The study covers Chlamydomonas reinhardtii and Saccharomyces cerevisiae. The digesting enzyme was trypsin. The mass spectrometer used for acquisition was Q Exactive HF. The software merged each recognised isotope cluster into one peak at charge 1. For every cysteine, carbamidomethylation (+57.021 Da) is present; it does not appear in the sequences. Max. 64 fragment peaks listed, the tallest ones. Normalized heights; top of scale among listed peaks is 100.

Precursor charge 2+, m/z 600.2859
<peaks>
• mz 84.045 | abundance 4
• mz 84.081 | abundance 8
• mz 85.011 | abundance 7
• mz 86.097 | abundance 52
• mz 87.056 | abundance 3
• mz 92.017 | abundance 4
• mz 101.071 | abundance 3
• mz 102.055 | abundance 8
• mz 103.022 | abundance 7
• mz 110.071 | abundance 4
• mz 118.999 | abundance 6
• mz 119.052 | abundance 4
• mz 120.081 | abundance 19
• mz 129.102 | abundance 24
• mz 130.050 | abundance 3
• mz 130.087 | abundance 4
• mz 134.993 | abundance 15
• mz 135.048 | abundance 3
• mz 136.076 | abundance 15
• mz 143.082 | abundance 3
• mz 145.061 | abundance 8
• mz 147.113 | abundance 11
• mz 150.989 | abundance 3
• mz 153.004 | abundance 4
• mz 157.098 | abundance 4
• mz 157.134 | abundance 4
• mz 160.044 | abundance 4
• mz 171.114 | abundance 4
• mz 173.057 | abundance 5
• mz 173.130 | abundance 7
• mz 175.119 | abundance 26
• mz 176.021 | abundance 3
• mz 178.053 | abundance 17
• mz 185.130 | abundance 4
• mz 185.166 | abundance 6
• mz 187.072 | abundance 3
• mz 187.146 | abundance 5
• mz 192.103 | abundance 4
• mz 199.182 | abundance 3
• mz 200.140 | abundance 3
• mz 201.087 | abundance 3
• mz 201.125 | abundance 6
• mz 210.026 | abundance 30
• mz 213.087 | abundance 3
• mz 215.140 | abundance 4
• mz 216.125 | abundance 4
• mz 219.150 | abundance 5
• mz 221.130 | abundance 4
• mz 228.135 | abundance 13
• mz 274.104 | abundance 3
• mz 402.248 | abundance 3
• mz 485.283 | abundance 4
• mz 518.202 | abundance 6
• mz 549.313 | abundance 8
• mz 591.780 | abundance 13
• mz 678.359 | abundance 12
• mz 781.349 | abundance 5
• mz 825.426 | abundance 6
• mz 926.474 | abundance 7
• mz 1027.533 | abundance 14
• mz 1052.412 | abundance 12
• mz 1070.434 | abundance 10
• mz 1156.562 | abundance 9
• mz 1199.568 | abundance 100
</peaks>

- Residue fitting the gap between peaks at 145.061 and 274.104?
  The residue matching the gap of 129.043 is glutamate (E), residue mass 129.043.

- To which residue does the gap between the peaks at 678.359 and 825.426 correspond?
  The match is phenylalanine (F): gap 147.067, residue mass 147.068.

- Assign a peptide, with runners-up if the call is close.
  SGETFEFNIR
Reliability: 0.99

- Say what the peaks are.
  84.045 E-18 immonium
86.097 L/I immonium
87.056 N immonium
102.055 E immonium
120.081 F immonium
145.061 b2
175.119 y1
274.104 b3
402.248 y3
549.313 y4
591.780 parent-17^2
678.359 y5
825.426 y6
926.474 y7
1199.568 parent

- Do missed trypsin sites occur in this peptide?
  No missed sites.